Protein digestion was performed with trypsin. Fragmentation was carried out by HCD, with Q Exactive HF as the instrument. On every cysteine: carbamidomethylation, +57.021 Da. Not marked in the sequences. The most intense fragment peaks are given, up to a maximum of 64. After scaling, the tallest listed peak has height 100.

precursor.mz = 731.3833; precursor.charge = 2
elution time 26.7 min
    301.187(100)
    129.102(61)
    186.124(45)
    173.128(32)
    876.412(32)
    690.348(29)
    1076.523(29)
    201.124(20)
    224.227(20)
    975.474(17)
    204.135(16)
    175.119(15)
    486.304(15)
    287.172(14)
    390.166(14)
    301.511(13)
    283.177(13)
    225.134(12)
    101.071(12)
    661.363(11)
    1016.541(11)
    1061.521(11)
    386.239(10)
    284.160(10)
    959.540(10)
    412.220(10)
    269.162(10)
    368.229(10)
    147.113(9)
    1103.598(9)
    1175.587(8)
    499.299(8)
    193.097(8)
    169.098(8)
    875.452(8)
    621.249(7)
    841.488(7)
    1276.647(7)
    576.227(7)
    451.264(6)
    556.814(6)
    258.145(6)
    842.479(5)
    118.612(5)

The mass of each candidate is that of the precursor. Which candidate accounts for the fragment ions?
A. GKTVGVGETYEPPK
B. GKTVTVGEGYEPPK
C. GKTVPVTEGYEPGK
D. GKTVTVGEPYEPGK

Candidate D.

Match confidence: 99%
Peak annotations:
| m/z | ion |
|---|---|
| 129.102 | y1-H2O |
| 147.113 | y1 |
| 169.098 | b2-NH3 |
| 173.128 | internal TV-CO |
| 186.124 | b2 |
| 201.124 | internal TV |
| 204.135 | y2 |
| 258.145 | internal TVG |
| 269.162 | b3-H2O |
| 283.177 | y3-H2O |
| 284.160 | y3-NH3 |
| 287.172 | b3 |
| 301.187 | y3 |
| 368.229 | b4-H2O |
| 386.239 | b4 |
| 390.166 | internal EPY |
| 412.220 | y4-H2O |
| 690.348 | y6 |
| 876.412 | y8 |
| 975.474 | y9 |
| 1076.523 | y10 |
| 1175.587 | y11 |
| 1276.647 | y12 |